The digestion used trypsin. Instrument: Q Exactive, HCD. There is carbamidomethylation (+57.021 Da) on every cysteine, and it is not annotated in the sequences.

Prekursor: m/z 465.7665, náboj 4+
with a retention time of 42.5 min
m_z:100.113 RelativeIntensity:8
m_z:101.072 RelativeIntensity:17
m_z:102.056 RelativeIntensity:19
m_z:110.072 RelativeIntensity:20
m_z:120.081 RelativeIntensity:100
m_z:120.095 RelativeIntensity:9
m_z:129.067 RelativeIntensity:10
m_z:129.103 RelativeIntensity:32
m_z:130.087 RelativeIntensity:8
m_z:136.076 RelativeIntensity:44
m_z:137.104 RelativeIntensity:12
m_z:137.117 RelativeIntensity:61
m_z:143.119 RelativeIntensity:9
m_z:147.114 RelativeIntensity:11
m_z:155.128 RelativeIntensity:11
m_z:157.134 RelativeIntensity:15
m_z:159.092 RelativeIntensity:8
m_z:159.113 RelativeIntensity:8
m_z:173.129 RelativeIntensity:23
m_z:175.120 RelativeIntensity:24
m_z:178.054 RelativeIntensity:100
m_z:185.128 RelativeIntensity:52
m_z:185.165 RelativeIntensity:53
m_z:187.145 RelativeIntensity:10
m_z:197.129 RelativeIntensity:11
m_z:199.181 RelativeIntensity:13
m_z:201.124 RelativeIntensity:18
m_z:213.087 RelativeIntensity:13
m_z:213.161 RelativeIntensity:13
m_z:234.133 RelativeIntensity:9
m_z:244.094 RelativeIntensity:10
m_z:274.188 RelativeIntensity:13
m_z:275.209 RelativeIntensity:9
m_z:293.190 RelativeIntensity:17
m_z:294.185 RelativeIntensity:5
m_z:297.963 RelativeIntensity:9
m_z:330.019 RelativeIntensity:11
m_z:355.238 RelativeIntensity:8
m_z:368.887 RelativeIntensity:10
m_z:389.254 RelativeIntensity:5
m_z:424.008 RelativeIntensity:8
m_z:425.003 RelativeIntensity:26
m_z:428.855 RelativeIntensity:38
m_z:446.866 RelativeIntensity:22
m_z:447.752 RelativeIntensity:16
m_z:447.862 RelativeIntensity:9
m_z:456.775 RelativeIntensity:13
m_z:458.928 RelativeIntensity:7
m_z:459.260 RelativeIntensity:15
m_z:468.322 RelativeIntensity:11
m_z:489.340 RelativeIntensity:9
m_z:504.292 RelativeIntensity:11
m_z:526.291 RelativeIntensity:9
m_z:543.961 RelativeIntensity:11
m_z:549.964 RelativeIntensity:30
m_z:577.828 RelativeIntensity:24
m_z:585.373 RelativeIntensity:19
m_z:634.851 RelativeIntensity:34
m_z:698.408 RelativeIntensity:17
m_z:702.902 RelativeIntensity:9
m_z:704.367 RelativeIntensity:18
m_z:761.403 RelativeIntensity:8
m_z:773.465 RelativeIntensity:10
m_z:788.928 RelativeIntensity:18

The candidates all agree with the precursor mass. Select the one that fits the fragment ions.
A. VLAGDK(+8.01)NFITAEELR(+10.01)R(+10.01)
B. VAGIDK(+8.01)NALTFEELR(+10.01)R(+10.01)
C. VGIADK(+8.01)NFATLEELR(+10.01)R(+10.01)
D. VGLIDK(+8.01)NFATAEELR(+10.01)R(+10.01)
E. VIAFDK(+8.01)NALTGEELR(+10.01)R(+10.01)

Which one? A, VLAGDK(+8.01)NFITAEELR(+10.01)R(+10.01). Count the b and y ions that match: 10 for A, 4 for B, 5 for C, 2 for D and 5 for E.

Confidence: almost certain
Fragment annotation: {"imm(F)": 120.081, "a2": 185.165, "y1": 185.128, "y10 2+": 634.851, "y14 3+": 549.964, "y9 2+": 577.828, "imm(E)": 102.056, "y13 2+": 788.928, "y7 2+": 447.752, "b2": 213.161, "y8 2+": 504.292, "internal-AGD": 244.094, "y11 2+": 702.902, "y13 3+": 526.291}